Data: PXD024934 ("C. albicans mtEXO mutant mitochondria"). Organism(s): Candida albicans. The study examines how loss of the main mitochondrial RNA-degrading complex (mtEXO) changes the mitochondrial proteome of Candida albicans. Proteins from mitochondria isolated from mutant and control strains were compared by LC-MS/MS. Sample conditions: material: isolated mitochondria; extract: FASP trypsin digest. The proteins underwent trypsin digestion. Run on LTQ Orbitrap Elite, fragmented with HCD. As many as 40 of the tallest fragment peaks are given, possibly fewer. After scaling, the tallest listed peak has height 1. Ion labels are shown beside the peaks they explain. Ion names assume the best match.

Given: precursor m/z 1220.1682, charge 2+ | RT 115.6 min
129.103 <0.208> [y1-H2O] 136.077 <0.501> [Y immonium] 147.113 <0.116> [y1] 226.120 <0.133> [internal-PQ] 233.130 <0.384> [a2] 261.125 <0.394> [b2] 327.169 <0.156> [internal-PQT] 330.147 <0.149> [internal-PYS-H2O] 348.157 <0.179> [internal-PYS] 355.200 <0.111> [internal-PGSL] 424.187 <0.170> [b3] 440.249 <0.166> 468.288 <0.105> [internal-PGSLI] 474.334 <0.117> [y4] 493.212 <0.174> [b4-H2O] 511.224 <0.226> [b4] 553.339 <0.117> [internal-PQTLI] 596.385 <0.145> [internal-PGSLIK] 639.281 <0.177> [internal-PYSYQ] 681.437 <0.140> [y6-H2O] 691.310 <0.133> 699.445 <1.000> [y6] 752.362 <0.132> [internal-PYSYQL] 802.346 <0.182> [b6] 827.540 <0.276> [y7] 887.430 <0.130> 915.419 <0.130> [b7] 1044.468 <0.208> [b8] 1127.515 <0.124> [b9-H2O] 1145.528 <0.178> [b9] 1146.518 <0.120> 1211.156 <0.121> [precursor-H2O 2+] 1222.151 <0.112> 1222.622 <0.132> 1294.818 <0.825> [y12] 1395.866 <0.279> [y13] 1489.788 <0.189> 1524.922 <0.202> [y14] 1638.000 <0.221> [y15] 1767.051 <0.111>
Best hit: YPYSYQLETPGSLIKPQTLIK (prob. 98%)
PTMs: none
Share of listed intensity explained: 87%
Bond coverage: 11 of 20
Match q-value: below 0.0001